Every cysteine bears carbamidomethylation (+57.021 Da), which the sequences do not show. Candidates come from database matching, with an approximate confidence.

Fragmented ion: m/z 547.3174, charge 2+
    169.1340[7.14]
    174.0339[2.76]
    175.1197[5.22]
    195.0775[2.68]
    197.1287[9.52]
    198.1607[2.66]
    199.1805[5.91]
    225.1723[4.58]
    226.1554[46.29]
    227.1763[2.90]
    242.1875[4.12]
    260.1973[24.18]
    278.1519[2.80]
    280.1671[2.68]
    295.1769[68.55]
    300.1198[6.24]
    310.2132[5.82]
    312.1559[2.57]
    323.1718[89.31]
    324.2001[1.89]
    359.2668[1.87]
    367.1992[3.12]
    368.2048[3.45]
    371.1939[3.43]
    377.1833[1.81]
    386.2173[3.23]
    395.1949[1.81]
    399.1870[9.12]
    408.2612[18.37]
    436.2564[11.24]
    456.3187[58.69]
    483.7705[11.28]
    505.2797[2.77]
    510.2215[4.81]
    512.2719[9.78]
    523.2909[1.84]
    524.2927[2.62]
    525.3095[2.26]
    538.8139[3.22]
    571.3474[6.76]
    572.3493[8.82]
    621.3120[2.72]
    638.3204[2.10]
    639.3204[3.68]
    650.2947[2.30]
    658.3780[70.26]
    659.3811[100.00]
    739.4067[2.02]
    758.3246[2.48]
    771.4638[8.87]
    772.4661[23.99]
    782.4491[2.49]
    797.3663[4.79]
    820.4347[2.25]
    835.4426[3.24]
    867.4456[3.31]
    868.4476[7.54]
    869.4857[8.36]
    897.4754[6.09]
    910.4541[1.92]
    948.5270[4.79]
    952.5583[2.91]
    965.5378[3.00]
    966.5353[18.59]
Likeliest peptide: no peptide assigned
Precursor neutral mass: 1092.620 Da

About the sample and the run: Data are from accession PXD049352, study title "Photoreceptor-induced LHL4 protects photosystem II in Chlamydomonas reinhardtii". Sample organism: Chlamydomonas reinhardtii. The protein sample was treated with trypsin for digestion. For these measurements the instrument was Orbitrap Exploris 480.